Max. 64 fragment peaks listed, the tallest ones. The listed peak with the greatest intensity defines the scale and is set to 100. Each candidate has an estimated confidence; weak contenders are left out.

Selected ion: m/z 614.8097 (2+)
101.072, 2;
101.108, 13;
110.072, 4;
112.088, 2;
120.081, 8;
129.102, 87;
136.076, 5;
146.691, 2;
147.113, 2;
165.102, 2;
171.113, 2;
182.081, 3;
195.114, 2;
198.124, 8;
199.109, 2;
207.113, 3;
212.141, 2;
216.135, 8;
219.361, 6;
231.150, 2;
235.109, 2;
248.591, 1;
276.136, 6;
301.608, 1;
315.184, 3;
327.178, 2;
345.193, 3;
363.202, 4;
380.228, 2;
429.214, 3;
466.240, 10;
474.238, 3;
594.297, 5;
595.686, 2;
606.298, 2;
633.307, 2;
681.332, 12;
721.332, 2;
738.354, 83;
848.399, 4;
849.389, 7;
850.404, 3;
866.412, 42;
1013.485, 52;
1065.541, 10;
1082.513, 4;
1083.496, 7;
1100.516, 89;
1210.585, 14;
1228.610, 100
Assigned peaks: immonium Q at 101.072 | a1 at 101.108 | immonium R-NH3 at 112.088 | immonium F at 120.081 | immonium Y at 136.076 | y1 at 182.081 | b2-H2O at 198.124 | b2-NH3 at 199.109 | b2 at 216.135 | y2-H2O at 235.109 | internal FQ at 276.136 | b3-H2O at 345.193 | b3 at 363.202 | y4 at 466.240 | b4-NH3 at 474.238 | y5 at 594.297 | precursor-NH3^2+ at 606.298 | y6 at 681.332 | y7-NH3 at 721.332 | y7 at 738.354 | y8-H2O at 848.399 | y8-NH3 at 849.389 | y8 at 866.412 | y9 at 1013.485 | y10-H2O at 1082.513 | y10-NH3 at 1083.496 | y10 at 1100.516 | precursor at 1228.610
Peptide call: KSFQGSQGRAY (prob. 99%)
Molecular formula: C53H81N17O17 | Theoretical neutral mass: 1227.5996 Da | Error: +4.2 ppm | Bonds covered: 8 of 10 | Order not shown by the fragments: G8-A10

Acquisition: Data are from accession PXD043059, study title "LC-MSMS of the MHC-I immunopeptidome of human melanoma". Species: Homo sapiens. Sample details: extract: MHC class I immunoprecipitated peptides. There was no protease digestion in this experiment. Spectra from orbitrap.